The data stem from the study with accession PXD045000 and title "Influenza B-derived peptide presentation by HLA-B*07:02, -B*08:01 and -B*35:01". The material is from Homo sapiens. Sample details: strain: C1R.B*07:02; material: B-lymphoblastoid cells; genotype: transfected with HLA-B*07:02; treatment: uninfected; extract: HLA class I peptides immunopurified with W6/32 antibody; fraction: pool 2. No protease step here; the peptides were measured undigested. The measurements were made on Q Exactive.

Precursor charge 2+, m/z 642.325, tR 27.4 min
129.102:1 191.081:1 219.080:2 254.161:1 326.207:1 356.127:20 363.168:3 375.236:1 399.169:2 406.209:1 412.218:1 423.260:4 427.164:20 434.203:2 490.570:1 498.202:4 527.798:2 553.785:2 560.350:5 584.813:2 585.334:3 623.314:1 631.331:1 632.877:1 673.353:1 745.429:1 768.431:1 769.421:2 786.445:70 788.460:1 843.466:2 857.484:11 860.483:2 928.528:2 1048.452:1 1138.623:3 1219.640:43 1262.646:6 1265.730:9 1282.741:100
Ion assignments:
375.236  y3
560.350  y5
786.445  y7
857.484  y8
928.528  y9
356.127  b3
427.164  b4
498.202  b5
768.431  y7-H2O
769.421  y7-NH3
191.081  b2-H2O
363.168  b4-CH4SO
434.203  b5-CH4SO
399.169  a4
219.080  internal M[+15.9949]A
412.218  internal PEGK
Best candidate: [-17.0265]-QPM[+15.9949]AAPEGKRSL (fairly high, 90%)
Modified residues: cyclisation to pyroglutamate on the N-terminus and oxidation on M3; Chemical formula: C54H90N16O18S; Calculated mass: 1282.6340 Da; Explained intensity: 44%; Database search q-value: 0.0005; Protein match: EP300-interacting inhibitor of differentiation 1 (EID1, Q9Y6B2); Organism: Homo sapiens